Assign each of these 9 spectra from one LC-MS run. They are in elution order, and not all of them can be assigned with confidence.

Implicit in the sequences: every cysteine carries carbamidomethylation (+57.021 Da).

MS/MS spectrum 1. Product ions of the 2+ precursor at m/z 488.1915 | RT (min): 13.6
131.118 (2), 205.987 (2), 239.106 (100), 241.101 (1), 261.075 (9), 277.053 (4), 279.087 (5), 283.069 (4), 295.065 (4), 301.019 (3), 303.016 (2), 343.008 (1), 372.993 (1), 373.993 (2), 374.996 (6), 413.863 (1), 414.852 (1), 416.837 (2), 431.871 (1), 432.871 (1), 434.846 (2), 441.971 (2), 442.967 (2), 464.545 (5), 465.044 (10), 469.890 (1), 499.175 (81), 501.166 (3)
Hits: no confident match
Measured neutral mass: 974.368 Da

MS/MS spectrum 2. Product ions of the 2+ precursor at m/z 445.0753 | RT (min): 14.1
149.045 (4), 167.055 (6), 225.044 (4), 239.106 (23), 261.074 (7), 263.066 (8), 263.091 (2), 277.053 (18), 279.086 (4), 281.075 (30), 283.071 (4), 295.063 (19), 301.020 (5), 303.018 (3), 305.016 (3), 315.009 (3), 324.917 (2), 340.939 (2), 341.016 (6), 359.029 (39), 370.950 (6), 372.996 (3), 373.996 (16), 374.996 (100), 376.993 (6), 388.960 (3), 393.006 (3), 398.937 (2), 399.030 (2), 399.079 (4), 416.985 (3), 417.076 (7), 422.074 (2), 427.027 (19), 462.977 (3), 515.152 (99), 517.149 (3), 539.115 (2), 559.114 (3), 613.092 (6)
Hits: not identified
Measured neutral mass: 888.136 Da

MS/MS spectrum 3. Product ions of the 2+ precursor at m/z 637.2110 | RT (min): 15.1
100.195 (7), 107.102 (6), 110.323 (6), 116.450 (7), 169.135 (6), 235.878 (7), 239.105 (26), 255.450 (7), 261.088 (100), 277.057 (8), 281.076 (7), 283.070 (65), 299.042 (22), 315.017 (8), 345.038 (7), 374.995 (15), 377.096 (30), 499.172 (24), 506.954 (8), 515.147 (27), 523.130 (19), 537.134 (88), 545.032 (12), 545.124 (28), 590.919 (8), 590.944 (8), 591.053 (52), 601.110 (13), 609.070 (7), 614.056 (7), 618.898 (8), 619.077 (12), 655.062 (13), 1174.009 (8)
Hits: none found
Measured neutral mass: 1272.407 Da

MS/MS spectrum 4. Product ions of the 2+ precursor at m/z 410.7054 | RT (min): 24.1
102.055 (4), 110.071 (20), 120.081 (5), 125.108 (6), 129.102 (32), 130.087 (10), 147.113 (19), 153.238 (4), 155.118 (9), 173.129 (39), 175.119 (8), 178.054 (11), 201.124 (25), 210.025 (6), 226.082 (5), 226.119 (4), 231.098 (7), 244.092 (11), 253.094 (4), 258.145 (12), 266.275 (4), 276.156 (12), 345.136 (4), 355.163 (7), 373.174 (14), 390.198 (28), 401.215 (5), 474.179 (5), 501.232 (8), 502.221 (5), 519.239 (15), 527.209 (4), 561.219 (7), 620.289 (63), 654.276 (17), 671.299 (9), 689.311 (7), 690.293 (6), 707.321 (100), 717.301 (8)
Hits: {"LSTENEK": 0.98}
Calculated mass: 819.3974 Da
Measured neutral mass: 819.396 Da
Marked peaks: 147.113 y1, 276.156 y2, 390.198 y3, 519.239 y4, 620.289 y5, 707.321 y6, 201.124 b2, 129.102 y1-H2O, 130.087 y1-NH3, 258.145 y2-H2O, 373.174 y3-NH3, 501.232 y4-H2O, 689.311 y6-H2O, 690.293 y6-NH3, 173.129 a2, 226.082 internal-EN-H2O, 231.098 internal-TE, 244.092 internal-EN, 102.055 immonium E

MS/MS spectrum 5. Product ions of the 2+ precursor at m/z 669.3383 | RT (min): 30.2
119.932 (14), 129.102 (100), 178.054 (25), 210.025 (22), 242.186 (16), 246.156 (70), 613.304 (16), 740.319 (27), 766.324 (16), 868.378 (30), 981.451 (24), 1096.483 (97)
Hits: {"IKDLQYESDAR": 0.99}
Calculated mass: 1336.6623 Da
Measured neutral mass: 1336.662 Da
Marked peaks: 246.156 y2, 740.319 y6, 868.378 y7, 981.451 y8, 1096.483 y9, 242.186 b2

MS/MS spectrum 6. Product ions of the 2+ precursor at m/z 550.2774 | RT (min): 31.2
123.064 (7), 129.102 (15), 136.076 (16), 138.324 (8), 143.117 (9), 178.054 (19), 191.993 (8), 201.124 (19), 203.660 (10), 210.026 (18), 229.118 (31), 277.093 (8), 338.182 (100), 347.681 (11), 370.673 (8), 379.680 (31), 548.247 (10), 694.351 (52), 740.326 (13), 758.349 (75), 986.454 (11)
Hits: no confident match
Measured neutral mass: 1098.540 Da

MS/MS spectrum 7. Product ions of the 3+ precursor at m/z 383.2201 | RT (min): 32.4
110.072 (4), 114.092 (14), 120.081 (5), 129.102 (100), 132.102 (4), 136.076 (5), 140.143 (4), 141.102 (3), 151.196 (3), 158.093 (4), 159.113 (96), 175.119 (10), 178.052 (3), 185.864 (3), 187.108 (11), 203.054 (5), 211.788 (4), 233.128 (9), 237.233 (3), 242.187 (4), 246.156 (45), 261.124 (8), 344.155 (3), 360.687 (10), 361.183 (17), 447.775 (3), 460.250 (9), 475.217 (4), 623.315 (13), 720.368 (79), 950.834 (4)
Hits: {"SVIKPYVDAR": 0.99}
Calculated mass: 1146.6397 Da
Measured neutral mass: 1146.638 Da
Marked peaks: 175.119 y1, 246.156 y2, 361.183 y3, 460.250 y4, 623.315 y5, 720.368 y6, 360.687 y6++, 187.108 b2, 158.093 y1-NH3, 344.155 y3-NH3, 159.113 a2, 233.128 internal-PY-CO, 242.187 internal-IK, 261.124 internal-PY, 475.217 internal-PYVD, 136.076 immonium Y

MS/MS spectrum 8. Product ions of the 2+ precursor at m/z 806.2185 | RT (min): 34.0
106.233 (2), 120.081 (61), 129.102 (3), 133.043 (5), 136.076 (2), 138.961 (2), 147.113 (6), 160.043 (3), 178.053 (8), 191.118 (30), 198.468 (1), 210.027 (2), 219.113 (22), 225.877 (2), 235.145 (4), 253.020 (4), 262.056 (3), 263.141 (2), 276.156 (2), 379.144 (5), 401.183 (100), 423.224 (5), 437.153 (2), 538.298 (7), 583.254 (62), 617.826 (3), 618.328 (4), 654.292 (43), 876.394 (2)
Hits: unidentified
Measured neutral mass: 1610.422 Da

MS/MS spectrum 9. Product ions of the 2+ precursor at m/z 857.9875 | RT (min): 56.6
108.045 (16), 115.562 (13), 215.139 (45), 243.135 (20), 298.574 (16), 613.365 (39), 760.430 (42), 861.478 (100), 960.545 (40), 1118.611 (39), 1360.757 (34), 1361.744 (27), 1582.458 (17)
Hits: {"TLVGLELQTKEVEQK": 0.60}
Measured neutral mass: 1713.960 Da
Marked peaks: 760.430 y6, 861.478 y7, 215.139 b2, 613.365 b6, 243.135 internal-LE

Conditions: Proteins were cut into peptides with trypsin. Which instrument and fragmentation? Q Exactive and HCD.